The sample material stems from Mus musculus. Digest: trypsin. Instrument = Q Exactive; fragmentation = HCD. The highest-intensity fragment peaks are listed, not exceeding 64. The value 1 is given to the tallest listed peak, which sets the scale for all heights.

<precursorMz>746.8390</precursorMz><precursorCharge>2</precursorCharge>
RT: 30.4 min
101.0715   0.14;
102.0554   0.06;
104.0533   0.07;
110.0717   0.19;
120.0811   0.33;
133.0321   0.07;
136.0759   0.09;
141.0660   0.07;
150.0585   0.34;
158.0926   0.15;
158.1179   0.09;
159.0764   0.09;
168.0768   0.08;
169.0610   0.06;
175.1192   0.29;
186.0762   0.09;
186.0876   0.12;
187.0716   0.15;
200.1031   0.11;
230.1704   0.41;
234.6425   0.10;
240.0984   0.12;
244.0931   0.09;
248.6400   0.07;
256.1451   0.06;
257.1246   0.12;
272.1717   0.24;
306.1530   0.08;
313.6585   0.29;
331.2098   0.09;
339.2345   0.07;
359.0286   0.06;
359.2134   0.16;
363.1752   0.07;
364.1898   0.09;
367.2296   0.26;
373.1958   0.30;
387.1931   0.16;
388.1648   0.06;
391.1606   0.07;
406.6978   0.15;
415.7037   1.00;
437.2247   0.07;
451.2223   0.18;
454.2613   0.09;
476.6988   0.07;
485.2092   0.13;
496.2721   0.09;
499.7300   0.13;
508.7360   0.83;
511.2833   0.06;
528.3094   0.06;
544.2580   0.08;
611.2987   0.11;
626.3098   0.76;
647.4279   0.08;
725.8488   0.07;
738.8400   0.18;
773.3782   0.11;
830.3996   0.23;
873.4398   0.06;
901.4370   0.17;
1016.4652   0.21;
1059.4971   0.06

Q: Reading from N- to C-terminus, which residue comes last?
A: Methionine (M)

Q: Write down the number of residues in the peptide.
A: Its length is 13 residues.

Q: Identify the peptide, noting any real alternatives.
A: [TMT6plex]-HSGDFGADAQGAM
Est. probability: 99%
Close rivals: none in contention

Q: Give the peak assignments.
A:
101.0715 → imm Q
104.0533 → imm M
110.0717 → imm H
120.0811 → imm F
150.0585 → y(1)
158.0926 → internal QG-CO
159.0764 → internal AD-CO
186.0876 → internal QG
187.0716 → internal AD
200.1031 → internal AQ
230.1704 → tag ion
244.0931 → internal GAD
257.1246 → internal AQG
339.2345 → a(1)
367.2296 → b(1)
388.1648 → y(4)-H2O
391.1606 → internal DFGA
406.6978 → b(6)-H2O++
415.7037 → b(6)++
451.2223 → b(7)++
454.2613 → b(2)
499.7300 → b(8)-H2O++
508.7360 → b(8)++
511.2833 → b(3)
544.2580 → b(9)++
626.3098 → b(4)
773.3782 → b(5)
830.3996 → b(6)
873.4398 → a(7)
901.4370 → b(7)
1016.4652 → b(8)

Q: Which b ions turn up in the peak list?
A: b1, b2, b3, b4, b5, b6, b7, b8 and b9.

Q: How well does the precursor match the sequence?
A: By calculation the m/z is 746.8380, which means an error of +1.3 ppm.

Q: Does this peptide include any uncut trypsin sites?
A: No missed cleavages.